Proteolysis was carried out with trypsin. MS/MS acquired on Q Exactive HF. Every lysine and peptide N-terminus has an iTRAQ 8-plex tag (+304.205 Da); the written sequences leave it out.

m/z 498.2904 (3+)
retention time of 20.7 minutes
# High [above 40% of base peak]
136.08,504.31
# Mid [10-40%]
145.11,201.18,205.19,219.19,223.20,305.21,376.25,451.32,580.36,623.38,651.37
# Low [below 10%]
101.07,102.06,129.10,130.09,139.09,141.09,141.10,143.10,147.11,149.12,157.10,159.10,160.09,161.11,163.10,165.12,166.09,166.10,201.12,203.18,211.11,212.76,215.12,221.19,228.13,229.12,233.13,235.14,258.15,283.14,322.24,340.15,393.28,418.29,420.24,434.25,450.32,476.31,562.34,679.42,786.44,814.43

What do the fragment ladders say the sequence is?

From precursor m/z 498.2904 and charge 3+, the neutral mass comes to 1491.849 Da.

The y series goes from the C-terminus, and its starting value is water plus a proton (19.018):
y1 451.32: +432.30 = K(+304.21)
y2 580.36: +129.04 = E
y3 679.42: +99.06 = V
From the last y ion to the whole peptide (MH+): 813.44 = a gap (residues unknown)

With a proton (1.007) as the starting point, the b ladder from the N-terminus reads:
b1 376.25: +375.24 = A with the terminal +304.21
b2 504.31: +128.06 = Q
b3 651.37: +147.06 = F
b4 814.43: +163.06 = Y
What remains between the final b ion and the whole peptide (MH+, less water)? 660.42 = a gap (residues unknown)

Matched to AQFYVEK, 1491.855 Da calc.

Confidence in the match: 99%
Assigned peaks:
Q immonium 101.07
E immonium 102.06
Y immonium 136.08
internal VE-28 201.12
internal VE-18 211.11
internal VE 229.12
tag ion 305.21
b1 376.25
y1 451.32
a2 476.31
b2 504.31
y2-18 562.34
y2 580.36
a3 623.38
b3 651.37
y3 679.42
a4 786.44
b4 814.43